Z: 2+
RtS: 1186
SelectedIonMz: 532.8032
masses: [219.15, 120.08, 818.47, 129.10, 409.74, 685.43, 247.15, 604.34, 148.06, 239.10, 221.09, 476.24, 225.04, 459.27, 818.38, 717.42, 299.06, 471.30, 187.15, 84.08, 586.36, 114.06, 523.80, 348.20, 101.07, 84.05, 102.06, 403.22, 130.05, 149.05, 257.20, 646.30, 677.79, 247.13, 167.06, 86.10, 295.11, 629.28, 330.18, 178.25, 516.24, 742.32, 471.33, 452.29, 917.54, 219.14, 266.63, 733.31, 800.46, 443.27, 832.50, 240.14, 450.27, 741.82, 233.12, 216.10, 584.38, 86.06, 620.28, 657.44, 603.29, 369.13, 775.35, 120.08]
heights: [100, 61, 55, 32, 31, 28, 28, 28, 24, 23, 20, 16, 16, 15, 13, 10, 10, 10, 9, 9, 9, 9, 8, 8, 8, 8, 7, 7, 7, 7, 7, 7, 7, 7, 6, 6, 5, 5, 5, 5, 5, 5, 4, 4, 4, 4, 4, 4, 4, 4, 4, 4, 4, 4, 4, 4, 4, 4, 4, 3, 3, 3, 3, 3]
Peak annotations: 233.12 -> y2 | 476.24 -> y4 | 604.34 -> y5 | 717.42 -> y6 | 818.47 -> y7 | 409.74 -> y7++ | 917.54 -> y8 | 459.27 -> y8++ | 247.15 -> b2 | 348.20 -> b3 | 832.50 -> b7 | 800.46 -> y7-H2O | 450.27 -> y8-H2O++ | 330.18 -> b3-H2O | 443.27 -> b4-H2O | 219.15 -> a2 | 523.80 -> prec-H2O++ | 257.20 -> int. KK | 471.30 -> int. KKDV | 471.33 -> int. TLKK | 84.08 -> imm. K-NH3 | 86.10 -> imm. L/I | 120.08 -> imm. F
Ranking:
  FVTLKKDVD: tentative, 50%
  FVTIKKDVD: tentative, 50%
Leucine and isoleucine cannot be told apart here.

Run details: In terms of species, the sample is from Homo sapiens. Recorded for this sample: material: cell lysate affinity pull-down; extract: anti-HA pull-down. Proteins were digested with Glu-C. The instrument was Orbitrap Fusion Lumos, and the fragmentation method was HCD.